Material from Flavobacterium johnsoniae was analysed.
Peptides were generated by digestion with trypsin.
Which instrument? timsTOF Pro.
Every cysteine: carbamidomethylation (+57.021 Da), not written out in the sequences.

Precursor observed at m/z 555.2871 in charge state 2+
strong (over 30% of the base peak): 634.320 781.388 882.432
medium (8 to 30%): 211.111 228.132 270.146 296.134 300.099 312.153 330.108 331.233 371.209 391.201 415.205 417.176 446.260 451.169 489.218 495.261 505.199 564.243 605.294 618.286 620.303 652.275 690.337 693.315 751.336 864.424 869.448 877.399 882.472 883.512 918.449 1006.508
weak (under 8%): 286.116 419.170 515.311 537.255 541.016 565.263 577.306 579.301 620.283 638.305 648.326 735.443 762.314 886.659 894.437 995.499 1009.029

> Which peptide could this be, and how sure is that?
NLTFGMDLAK
Assignment confidence: secure, 99%
Other possibilities: none

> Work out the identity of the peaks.
b(2)-NH3	211.111
b(2)	228.132
b(3)-NH3	312.153
y(3)	331.233
y(7)++	391.201
GMDL internal	417.176
y(4)	446.260
y(5)	577.306
y(6)	634.320
b(7)-NH3	762.314
y(7)	781.388
y(8)-H2O	864.424
y(8)	882.432

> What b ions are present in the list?
b2.